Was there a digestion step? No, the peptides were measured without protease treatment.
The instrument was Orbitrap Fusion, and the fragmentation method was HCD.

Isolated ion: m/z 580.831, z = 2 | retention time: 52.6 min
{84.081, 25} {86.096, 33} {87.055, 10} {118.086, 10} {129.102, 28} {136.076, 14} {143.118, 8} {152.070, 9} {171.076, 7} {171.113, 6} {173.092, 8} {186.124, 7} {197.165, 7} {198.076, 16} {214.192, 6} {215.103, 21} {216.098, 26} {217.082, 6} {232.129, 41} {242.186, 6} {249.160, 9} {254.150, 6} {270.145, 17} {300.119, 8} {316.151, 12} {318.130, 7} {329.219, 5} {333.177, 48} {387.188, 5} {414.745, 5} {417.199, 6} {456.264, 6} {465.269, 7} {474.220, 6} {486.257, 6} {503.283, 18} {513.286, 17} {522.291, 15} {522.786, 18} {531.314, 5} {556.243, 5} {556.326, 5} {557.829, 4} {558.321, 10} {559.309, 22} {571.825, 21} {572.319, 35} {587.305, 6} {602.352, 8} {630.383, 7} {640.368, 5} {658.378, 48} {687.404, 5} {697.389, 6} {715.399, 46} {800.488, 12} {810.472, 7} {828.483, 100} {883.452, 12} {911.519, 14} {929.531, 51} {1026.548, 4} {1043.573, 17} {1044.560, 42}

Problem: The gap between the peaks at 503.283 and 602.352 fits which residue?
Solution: Taking the difference yields 99.069, in agreement with valine (V), residue mass 99.068.

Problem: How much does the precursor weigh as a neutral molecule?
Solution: 1159.647 Da, found by subtracting 1.00728 from the m/z and multiplying the difference by 2.

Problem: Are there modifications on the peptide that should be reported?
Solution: None to report.

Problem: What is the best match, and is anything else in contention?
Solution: {"KISTEVGITNV": "99%"}

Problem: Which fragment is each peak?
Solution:
118.086,y1
232.129,y2
333.177,y3
503.283,y5
602.352,y6
242.186,b2
329.219,b3
559.309,b5
658.378,b6
715.399,b7
828.483,b8
414.745,b8²⁺
929.531,b9
465.269,b9²⁺
1043.573,b10
522.291,b10²⁺
215.103,y2-NH3
316.151,y3-NH3
486.257,y5-NH3
640.368,b6-H2O
697.389,b7-H2O
810.472,b8-H2O
911.519,b9-H2O
456.264,b9-H2O²⁺
1026.548,b10-NH3
513.286,b10-H2O²⁺
214.192,a2
531.314,a5
630.383,a6
687.404,a7
800.488,a8
571.825,prec-H2O²⁺
572.319,prec-NH3²⁺
143.118,int GI-CO
171.113,int GI
216.098,int TN
300.119,int STE-H2O
318.130,int STE
387.188,int TEVG
417.199,int STEV
84.081,K-NH3 immonium
86.096,L/I immonium
87.055,N immonium

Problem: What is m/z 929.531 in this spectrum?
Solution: The peak at m/z 929.531 belongs to b9, i.e. the first 9 residues (KISTEVGIT), charge 1+.

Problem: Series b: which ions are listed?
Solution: b2, b3, b5, b6, b7, b8, b9 and b10.

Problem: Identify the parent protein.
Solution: Dolichyl-diphosphooligosaccharide--protein glycosyltransferase subunit 2 (RPN2, P04844), residues 368 to 378.

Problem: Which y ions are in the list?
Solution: y1, y2, y3, y5 and y6.